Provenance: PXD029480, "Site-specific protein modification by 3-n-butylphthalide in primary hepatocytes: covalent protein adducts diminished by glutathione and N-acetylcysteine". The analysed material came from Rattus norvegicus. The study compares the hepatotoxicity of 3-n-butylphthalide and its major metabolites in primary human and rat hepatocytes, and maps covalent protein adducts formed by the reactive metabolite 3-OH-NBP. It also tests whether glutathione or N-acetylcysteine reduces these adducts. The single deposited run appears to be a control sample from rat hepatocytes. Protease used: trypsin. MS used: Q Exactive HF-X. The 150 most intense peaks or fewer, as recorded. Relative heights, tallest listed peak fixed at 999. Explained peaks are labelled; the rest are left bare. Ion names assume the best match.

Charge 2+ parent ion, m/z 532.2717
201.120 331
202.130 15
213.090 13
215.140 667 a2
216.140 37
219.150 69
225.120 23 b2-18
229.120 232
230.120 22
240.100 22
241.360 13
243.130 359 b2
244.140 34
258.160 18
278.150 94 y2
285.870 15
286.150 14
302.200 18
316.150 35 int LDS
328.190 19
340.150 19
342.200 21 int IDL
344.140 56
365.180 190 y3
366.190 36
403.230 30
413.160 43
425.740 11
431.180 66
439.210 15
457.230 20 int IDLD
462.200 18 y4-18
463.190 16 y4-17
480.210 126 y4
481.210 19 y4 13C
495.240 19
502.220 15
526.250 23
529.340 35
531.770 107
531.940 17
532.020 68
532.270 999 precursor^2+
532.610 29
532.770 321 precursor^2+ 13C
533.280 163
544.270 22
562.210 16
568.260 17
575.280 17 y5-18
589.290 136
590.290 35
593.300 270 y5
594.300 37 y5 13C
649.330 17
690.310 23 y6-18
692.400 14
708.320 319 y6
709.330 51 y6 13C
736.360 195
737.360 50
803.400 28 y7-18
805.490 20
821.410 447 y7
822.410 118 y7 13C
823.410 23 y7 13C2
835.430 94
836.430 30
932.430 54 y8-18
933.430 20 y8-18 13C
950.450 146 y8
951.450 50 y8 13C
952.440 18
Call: LEIDLDSMK
How sure: firm, 99%
Theoretical neutral mass: 1062.5267 Da; Precursor error: +2.0 ppm; Explained intensity: 66%; Cleavages seen: 7 of 8; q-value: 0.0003; Source protein: Keratin, type I cytoskeletal 18 (Krt18, Q5BJY9); Location: 299-307; Neutral mass: 1062.529 Da; Termini: one end was not made by the enzyme